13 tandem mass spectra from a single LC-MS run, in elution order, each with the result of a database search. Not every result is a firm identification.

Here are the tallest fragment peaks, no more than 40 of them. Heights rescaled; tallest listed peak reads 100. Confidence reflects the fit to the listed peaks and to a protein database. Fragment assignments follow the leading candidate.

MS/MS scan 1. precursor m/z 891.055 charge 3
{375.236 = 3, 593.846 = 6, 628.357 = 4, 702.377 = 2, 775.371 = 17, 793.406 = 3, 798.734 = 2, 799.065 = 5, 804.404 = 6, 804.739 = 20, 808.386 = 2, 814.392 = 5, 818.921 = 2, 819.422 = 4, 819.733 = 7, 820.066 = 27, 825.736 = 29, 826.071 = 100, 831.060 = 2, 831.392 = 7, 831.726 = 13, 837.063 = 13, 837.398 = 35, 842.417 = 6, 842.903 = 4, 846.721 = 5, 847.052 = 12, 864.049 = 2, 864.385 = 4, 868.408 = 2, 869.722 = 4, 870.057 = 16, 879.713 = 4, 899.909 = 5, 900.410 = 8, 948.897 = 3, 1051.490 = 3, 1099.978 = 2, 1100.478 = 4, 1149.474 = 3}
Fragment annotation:
- y3, 375.24
- y7, 775.37
- b6²⁺, 593.85
- b11²⁺, 948.90
- b7-H3PO4²⁺, 628.36
- b11-H3PO4²⁺, 899.91
- b15-H3PO4²⁺, 1099.98
- precursor-CH4SO³⁺, 869.72
- b11-H3PO4²⁺ 13C, 900.41
- b15-H3PO4²⁺ 13C, 1100.48
Best hit: (tmt)-LK(tmt)NENES(ph)M(ox)NS(ph)DGNNDVTR
Certainty: weak

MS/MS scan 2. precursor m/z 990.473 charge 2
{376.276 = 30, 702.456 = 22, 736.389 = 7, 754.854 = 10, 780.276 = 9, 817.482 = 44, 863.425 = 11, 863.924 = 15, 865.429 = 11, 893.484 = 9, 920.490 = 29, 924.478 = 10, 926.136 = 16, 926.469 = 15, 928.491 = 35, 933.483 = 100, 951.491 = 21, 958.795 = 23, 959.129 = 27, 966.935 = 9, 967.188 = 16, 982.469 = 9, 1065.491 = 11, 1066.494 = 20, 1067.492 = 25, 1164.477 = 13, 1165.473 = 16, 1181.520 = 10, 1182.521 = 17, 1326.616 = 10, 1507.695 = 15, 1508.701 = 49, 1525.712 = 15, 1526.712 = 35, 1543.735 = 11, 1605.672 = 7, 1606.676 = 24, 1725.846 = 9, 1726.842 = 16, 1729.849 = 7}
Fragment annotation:
- y1, 376.28
- y4, 736.39
- y5, 865.43
- b2, 702.46
- b3, 817.48
- y7-H3PO4, 1065.49
Best hit: (tmt)-K(tmt)DDS(ph)MEMNDK(tmt)
Certainty: very strong
Bond coverage: 5 of 9
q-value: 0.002
Species: Plasmodium falciparum

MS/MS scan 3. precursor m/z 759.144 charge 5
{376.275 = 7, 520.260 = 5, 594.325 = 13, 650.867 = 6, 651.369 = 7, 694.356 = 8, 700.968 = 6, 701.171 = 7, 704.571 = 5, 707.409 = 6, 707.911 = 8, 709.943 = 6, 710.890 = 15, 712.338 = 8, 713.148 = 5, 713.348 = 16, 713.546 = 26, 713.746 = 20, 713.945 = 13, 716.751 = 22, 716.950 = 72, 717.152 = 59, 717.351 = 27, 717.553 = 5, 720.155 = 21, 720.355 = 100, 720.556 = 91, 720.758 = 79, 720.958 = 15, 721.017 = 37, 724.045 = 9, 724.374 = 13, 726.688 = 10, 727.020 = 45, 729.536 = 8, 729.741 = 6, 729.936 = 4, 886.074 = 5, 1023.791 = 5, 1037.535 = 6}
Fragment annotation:
- y1, 376.28
- b6²⁺, 594.33
- b7²⁺, 650.87
- b8²⁺, 707.41
- y7-H3PO4²⁺, 520.26
- b7²⁺ 13C, 651.37
- b8²⁺ 13C, 707.91
Best hit: (tmt)-K(tmt)QENNDILTTNNNDYS(ph)HDNS(ph)NDNHK(tmt)
Certainty: very weak
Close rivals: (tmt)-K(tmt)QENNDILTT(ph)NNNDYSHDNS(ph)NDNHK(tmt) - very weak; (tmt)-K(tmt)QENNDILT(ph)TNNNDYSHDNS(ph)NDNHK(tmt) - very weak
Same sequence; the site is what is uncertain.

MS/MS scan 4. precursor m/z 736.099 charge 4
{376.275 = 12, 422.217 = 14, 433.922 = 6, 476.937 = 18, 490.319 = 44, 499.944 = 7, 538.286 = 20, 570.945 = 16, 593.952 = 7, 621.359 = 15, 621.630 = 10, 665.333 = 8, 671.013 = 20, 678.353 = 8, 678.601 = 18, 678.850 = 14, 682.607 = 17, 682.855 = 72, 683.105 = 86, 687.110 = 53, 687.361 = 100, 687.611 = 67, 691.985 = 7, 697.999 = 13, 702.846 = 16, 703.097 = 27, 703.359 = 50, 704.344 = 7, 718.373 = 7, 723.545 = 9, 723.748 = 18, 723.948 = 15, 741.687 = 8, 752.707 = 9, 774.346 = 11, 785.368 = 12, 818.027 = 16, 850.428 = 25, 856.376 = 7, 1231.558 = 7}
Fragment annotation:
- y1, 376.28
- y2, 490.32
- y3, 621.36
- y5, 850.43
- y8, 1231.56
- b5²⁺, 422.22
- b7³⁺, 433.92
- b8³⁺, 476.94
- b10³⁺, 570.95
- b15³⁺, 774.35
- b16³⁺, 818.03
- y4-NH3, 718.37
Best hit: (tmt)-NNRNDK(tmt)VES(ph)DS(ph)TIDNMNK(tmt)
Certainty: weak
Close rivals: (tmt)-NNRNDK(tmt)VES(ph)DST(ph)IDNMNK(tmt) - very weak; (tmt)-NNRNDK(tmt)VESDS(ph)T(ph)IDNMNK(tmt) - very weak
Same sequence; the site is what is uncertain.

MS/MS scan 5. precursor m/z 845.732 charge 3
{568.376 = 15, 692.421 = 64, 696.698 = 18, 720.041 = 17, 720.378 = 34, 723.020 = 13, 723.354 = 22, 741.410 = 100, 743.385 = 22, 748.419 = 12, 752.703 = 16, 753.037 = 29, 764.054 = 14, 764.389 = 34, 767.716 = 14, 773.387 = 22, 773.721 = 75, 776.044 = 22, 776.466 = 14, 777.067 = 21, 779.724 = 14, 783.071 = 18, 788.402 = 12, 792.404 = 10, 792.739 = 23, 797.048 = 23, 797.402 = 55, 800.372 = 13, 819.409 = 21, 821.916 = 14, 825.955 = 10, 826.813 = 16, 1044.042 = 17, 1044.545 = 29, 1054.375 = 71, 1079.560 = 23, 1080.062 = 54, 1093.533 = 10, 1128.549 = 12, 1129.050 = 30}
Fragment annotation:
- y10, 1054.38
- b8²⁺, 741.41
- b16²⁺, 1128.55
- b3-H3PO4, 568.38
- b8-H3PO4²⁺, 692.42
- b10-H3PO4²⁺, 776.47
- b15-H3PO4²⁺, 1044.04
- b16-H3PO4²⁺, 1079.56
- b15-H3PO4²⁺ 13C, 1044.55
- b16-H3PO4²⁺ 13C, 1080.06
- b16²⁺ 13C, 1129.05
Best hit: (tmt)-RLS(ph)SEEIK(tmt)PAGC(cam)C(cam)SAAC(cam)T
Certainty: weak
Close rivals: (tmt)-RLSS(ph)EEIK(tmt)PAGC(cam)C(cam)SAAC(cam)T - very weak
Same sequence; the site is what is uncertain.
Species: Plasmodium falciparum

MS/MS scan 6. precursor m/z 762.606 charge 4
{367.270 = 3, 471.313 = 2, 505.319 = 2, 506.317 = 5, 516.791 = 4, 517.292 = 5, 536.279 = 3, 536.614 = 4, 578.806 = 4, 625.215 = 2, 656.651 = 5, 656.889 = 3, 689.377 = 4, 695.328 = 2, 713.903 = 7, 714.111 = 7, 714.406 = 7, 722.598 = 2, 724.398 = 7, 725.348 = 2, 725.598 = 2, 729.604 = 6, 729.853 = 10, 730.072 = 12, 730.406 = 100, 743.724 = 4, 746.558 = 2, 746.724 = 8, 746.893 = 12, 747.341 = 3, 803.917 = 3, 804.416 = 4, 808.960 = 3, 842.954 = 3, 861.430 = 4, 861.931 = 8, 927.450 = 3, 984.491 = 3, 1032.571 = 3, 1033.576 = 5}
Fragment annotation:
- y2²⁺, 367.27
- y4²⁺, 506.32
- y9²⁺, 803.92
- y9³⁺, 536.28
- y10²⁺, 861.43
- b2, 471.31
- y9³⁺ 13C, 536.61
- y9²⁺ 13C, 804.42
- y10²⁺ 13C, 861.93
Best hit: (tmt)-LQVS(ph)NDDNMDDDNNHYDK(tmt)K(tmt)
Certainty: strong
Bond coverage: 5 of 18
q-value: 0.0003
Species: Plasmodium falciparum

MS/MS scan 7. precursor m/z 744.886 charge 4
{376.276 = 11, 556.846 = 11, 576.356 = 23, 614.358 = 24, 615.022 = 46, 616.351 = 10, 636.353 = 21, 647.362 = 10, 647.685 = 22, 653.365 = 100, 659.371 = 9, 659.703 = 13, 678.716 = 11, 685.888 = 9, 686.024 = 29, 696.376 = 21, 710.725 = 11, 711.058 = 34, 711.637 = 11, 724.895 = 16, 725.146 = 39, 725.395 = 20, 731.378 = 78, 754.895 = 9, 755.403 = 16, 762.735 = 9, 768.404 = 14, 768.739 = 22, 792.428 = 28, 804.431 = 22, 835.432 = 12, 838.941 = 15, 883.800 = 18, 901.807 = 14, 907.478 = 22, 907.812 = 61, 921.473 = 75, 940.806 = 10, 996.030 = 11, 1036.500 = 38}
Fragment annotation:
- y1, 376.28
- y3, 576.36
- y5, 792.43
- y6, 921.47
- y7, 1036.50
- y9²⁺, 754.90
- y10²⁺, 804.43
- b4, 616.35
- b5, 731.38
- b11³⁺, 647.69
- b12³⁺, 686.02
- y11-H3PO4²⁺, 838.94
- b8-H3PO4²⁺, 636.35
- b9-H3PO4²⁺, 685.89
- y9²⁺ 13C, 755.40
Best hit: (tmt)-SLGEDNK(tmt)S(ph)VK(tmt)DDESEAEK(tmt)
Certainty: very strong
Bond coverage: 9 of 17
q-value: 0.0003
Species: Plasmodium falciparum

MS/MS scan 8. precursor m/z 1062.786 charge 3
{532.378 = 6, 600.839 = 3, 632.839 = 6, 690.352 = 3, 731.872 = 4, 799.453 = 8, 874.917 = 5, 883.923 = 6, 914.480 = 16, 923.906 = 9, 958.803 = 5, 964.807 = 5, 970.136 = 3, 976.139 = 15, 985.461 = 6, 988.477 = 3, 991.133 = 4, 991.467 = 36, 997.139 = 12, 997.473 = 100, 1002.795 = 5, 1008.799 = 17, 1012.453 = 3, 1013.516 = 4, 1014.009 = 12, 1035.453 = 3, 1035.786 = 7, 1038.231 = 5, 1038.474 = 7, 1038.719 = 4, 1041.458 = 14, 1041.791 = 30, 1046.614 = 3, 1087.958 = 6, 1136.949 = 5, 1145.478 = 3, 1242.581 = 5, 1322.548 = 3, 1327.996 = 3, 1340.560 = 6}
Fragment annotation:
- y2, 532.38
- y8²⁺, 632.84
- y9²⁺, 690.35
- y13²⁺, 923.91
- y17²⁺, 1136.95
- b5, 799.45
- b6, 914.48
- b10, 1340.56
- b21²⁺, 1328.00
- y8-CH4SO²⁺, 600.84
- y10-H3PO4²⁺, 731.87
- y13-H3PO4²⁺, 874.92
- y17-H3PO4²⁺, 1087.96
- y18-H3PO4²⁺, 1145.48
- b10-H3PO4, 1242.58
- b10-H2O, 1322.55
- precursor-CH4SO³⁺, 1041.46
- precursor-CH4SO³⁺ 13C, 1041.79
Best hit: (tmt)-NILNDDGS(ph)SDGNDT(ph)DVHSM(ox)FDRK(tmt)
Certainty: weak
Close rivals: (tmt)-NILNDDGSS(ph)DGNDT(ph)DVHSM(ox)FDRK(tmt) - very weak
Same sequence; the site is what is uncertain.
Species: Plasmodium falciparum

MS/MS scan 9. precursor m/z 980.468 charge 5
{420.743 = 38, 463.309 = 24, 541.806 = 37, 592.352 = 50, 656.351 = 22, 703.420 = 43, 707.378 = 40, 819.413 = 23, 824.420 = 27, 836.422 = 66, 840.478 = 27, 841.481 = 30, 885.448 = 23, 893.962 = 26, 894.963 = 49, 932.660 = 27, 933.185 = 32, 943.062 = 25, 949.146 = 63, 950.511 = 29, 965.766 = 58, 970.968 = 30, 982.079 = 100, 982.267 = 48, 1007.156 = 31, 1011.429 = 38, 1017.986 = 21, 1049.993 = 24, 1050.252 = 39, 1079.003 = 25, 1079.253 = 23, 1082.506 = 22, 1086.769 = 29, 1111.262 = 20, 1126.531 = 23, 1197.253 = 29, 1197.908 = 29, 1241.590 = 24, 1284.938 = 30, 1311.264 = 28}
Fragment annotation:
- y2, 463.31
- y3, 592.35
- y4, 707.38
- y5, 836.42
- b5, 703.42
- b6, 840.48
- b6²⁺, 420.74
- b8²⁺, 541.81
Best hit: (tmt)-ITSTAHLENNTNNQGNGK(tmt)DEYAS(ph)DTLLQDEHLEDESK(tmt)
Certainty: very weak
Close rivals: (tmt)-ITSTAHLENNTNNQGNGK(tmt)DEYASDT(ph)LLQDEHLEDESK(tmt) - very weak; (tmt)-ITSTAHLENNT(ph)NNQGNGK(tmt)DEYASDTLLQDEHLEDESK(tmt) - very weak; (tmt)-ITSTAHLENNTNNQGNGK(tmt)DEY(ph)ASDTLLQDEHLEDESK(tmt) - very weak
Same sequence; the site is what is uncertain.

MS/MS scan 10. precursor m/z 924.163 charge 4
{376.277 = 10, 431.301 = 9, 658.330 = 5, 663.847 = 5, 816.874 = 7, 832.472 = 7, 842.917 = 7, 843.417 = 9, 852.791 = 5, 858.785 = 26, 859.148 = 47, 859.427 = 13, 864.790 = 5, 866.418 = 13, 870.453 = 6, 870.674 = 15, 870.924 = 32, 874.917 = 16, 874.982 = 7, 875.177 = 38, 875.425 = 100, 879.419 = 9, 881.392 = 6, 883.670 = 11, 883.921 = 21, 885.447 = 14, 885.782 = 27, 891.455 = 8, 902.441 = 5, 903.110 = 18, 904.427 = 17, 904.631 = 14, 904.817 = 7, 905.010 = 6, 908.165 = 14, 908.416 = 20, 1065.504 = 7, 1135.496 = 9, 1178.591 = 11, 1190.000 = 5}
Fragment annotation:
- y1, 376.28
- y3²⁺, 431.30
- y15²⁺, 1190.00
- b6, 902.44
- b7, 1065.50
- b8, 1178.59
- b9²⁺, 658.33
- b12²⁺, 816.87
- b13²⁺, 881.39
- b17²⁺, 1135.50
- y7-H3PO4²⁺, 663.85
- precursor-CH4SO⁴⁺, 908.17
- precursor-CH4SO⁴⁺ 13C, 908.42
Best hit: (tmt)-DESNLNYLHSDDEVFM(ox)DNS(ph)S(ph)DQK(tmt)K(tmt)
Certainty: strong
Bond coverage: 9 of 23
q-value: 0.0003
Species: Plasmodium falciparum

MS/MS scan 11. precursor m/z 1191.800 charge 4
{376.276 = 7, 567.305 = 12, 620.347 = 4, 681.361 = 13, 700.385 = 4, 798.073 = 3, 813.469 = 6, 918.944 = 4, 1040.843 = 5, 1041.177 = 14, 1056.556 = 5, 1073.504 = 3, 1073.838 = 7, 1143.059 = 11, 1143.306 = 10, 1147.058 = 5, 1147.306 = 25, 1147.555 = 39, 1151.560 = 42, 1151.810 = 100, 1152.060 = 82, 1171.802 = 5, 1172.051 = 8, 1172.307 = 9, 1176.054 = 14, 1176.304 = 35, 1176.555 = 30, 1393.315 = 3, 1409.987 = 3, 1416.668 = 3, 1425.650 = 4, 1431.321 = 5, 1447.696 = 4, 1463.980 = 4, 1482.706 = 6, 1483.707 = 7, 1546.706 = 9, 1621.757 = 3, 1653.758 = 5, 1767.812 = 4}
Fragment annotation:
- y1, 376.28
- y3, 620.35
- y7²⁺, 567.31
- y9²⁺, 681.36
- y22³⁺, 1073.50
- y30³⁺, 1393.32
- y31³⁺, 1431.32
- b4, 700.39
- b5, 813.47
- b7, 1056.56
- b11, 1546.71
- b11-CH4SO, 1482.71
- y22³⁺ 13C, 1073.84
- b11-CH4SO 13C, 1483.71
Best hit: (tmt)-NENLLNENNM(ox)DNINMQEK(tmt)S(ph)ETEEDLDLERDEDK(tmt)
Certainty: weak
Close rivals: (tmt)-NENLLNENNM(ox)DNINMQEK(tmt)SET(ph)EEDLDLERDEDK(tmt) - very weak; (tmt)-NENLLNENNMDNINM(ox)QEK(tmt)S(ph)ETEEDLDLERDEDK(tmt) - very weak
Same sequence; the site is what is uncertain.
Species: Plasmodium falciparum

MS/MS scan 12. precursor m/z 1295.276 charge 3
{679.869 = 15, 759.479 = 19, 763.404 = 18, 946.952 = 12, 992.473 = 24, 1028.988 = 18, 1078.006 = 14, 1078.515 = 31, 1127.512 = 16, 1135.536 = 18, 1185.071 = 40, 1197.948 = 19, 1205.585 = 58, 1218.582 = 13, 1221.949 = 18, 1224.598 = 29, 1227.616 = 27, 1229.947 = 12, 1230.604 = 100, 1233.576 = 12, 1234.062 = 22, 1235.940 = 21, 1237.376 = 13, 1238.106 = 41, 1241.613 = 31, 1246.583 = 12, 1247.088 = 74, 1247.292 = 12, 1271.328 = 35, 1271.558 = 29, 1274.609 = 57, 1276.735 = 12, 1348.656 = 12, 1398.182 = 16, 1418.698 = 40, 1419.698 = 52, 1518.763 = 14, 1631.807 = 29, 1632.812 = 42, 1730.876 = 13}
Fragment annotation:
- y4, 763.40
- y6, 992.47
- y8, 1205.59
- y10, 1418.70
- y12, 1631.81
- y13, 1730.88
- b3, 759.48
- b9-H3PO4²⁺, 679.87
- b13-H3PO4²⁺, 946.95
- y10 13C, 1419.70
- y12 13C, 1632.81
Best hit: (tmt)-K(tmt)GDNTS(ph)LSDM(ox)EEEYVNVNVNVNDEEEK(tmt)
Certainty: weak
Close rivals: (tmt)-K(tmt)GDNTSLS(ph)DM(ox)EEEYVNVNVNVNDEEEK(tmt) - very weak; (tmt)-K(tmt)GDNT(ph)SLSDM(ox)EEEYVNVNVNVNDEEEK(tmt) - very weak
Same sequence; the site is what is uncertain.
Species: Plasmodium falciparum

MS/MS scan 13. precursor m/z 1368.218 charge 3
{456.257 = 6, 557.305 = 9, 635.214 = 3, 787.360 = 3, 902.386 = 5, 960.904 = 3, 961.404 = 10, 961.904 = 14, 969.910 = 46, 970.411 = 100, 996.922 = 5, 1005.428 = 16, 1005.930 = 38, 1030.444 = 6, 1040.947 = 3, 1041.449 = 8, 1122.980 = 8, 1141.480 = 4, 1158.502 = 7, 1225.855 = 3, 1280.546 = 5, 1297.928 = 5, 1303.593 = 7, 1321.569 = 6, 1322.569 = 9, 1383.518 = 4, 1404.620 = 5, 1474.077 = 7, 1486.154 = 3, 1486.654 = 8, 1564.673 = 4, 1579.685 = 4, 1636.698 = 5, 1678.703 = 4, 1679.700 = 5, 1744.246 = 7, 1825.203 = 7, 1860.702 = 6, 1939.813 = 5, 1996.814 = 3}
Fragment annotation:
- y4, 456.26
- y5, 557.31
- y7, 787.36
- y8, 902.39
- y9, 1030.44
- y10, 1158.50
- y11, 1321.57
- y14, 1678.70
- y16²⁺, 969.91
- y17²⁺, 1005.43
- y18²⁺, 1040.95
- y10-NH3, 1141.48
- y16-H2O²⁺, 960.90
- y16-NH3²⁺, 961.40
- y17-NH3²⁺, 996.92
- b6-H3PO4, 635.21
- y16-NH3²⁺ 13C, 961.90
- y16²⁺ 13C, 970.41
- y17²⁺ 13C, 1005.93
- y18²⁺ 13C, 1041.45
- y11 13C, 1322.57
- y14 13C, 1679.70
Best hit: (ac)-GS(ph)YGMDVDDAYLHQGQYAAPYDNQYQQDDDTPSPR
Certainty: moderate
Close rivals: (ac)-GSYGMDVDDAY(ph)LHQGQYAAPYDNQYQQDDDTPSPR - very weak
Same sequence; the site is what is uncertain.
Species: Plasmodium falciparum

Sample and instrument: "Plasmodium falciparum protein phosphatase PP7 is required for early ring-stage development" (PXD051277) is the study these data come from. Derived from Plasmodium falciparum 3D7. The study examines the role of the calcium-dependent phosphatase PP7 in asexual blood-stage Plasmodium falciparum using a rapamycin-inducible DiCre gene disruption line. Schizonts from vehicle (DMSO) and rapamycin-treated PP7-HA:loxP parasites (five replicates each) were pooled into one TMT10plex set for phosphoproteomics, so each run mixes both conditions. The sample: strain: 3D7 DiCre PP7-HA:loxP; material: schizonts (saponin-lysed parasite pellet); medium: RPMI 1640 with Albumax II in human erythrocytes; extract: SMOAC phosphopeptide enrichment, basic reversed-phase fractionation; tmt channels: vehicle (DMSO) vs rapamycin-induced PP7 disruption, 5 each; fraction: fraction 4. The proteins had been digested by trypsin. Fragmentation: CID; instrument: Orbitrap Eclipse.